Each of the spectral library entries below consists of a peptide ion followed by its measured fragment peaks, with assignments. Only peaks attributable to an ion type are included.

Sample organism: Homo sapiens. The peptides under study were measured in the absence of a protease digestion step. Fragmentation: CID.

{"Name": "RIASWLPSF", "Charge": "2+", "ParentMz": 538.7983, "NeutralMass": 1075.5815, "m_z": [185.091, 332.160, 350.170, 412.742, 456.257, 463.254, 614.339, 727.423, 911.510], "abundance": [33, 88, 718, 24, 15, 65, 89, 1000, 37], "label": ["internal PS", "y3-H2O", "y3", "b7 2+", "b8 2+", "y4", "b5", "b6", "b8"]}
Estimated probability: 99%

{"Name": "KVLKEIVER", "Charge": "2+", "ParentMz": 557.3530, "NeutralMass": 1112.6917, "m_z": [323.243, 493.305, 516.312, 645.359, 773.449, 886.532, 939.584, 985.607], "abundance": [92, 491, 93, 549, 452, 1000, 115, 302], "label": ["b3-H2O", "y8 2+", "y4", "y5", "y6", "y7", "b8", "y8"]}
Estimated probability: 98%

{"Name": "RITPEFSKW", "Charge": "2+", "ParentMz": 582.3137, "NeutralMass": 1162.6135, "m_z": [205.097, 216.133, 371.240, 471.263, 567.295, 597.335, 744.402, 813.420, 831.434, 959.528], "abundance": [69, 96, 208, 72, 74, 364, 634, 91, 1000, 813], "label": ["y1", "internal SK", "b3", "b8-H2O 2+", "y4", "b5", "b6", "b7-H2O", "b7", "b8"]}
Estimated probability: 99%

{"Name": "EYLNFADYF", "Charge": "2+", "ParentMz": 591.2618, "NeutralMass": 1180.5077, "m_z": [279.098, 329.149, 406.196, 444.175, 497.200, 515.212, 520.238, 644.276, 649.295, 650.284, 662.279, 667.307, 721.312, 738.345, 776.322, 835.356, 853.369, 998.427, 999.410, 1016.432], "abundance": [57, 200, 29, 229, 186, 520, 141, 50, 40, 32, 169, 628, 39, 508, 135, 37, 378, 127, 257, 1000], "label": ["internal DY", "y2", "b3", "y3", "y4-H2O", "y4", "b4", "y5-H2O", "b5-H2O", "b5-NH3", "y5", "b5", "b6-NH3", "b6", "y6", "b7-H2O", "b7", "b8-H2O", "b8-NH3", "b8"]}
Estimated probability: 99%